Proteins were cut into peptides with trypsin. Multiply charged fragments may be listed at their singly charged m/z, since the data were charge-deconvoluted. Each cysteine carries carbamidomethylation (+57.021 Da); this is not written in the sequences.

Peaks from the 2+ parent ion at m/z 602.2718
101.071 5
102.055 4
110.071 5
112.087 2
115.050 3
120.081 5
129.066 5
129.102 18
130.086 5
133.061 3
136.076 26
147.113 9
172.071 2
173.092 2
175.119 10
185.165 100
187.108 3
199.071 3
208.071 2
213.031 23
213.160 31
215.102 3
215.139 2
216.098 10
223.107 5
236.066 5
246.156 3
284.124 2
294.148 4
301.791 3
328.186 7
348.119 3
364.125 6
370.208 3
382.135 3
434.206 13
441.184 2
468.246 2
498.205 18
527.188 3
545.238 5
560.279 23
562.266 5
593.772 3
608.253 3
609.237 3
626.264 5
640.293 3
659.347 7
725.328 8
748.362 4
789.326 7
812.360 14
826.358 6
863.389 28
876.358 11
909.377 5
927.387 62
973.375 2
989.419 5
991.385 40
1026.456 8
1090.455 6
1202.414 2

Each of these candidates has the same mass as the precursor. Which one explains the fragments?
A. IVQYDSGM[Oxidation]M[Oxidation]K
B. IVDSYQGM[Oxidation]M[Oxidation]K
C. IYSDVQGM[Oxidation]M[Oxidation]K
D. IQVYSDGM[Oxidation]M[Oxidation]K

Answer B: IVDSYQGM[Oxidation]M[Oxidation]K. The b and y ion matches total 7 for A, 11 for B, 8 for C and 5 for D.

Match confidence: very strong, 99%
Marked peaks: {"101.07": "Imm-Q", "129.10": "y1-H2O", "130.09": "y1-NH3", "136.08": "Imm-Y", "147.11": "y1", "185.17": "a2", "187.11": "internal VD-CO", "213.16": "b2", "215.10": "internal VD", "294.15": "y2", "328.19": "b3", "434.21": "y4-CH4SO", "441.18": "y3", "498.21": "y4", "562.27": "y5-CH4SO", "609.24": "y5-NH3", "626.26": "y5", "725.33": "y6-CH4SO", "789.33": "y6", "812.36": "y7-CH4SO", "876.36": "y7", "927.39": "y8-CH4SO", "973.38": "y8-H2O", "991.39": "y8", "1026.46": "y9-CH4SO", "1090.46": "y9"}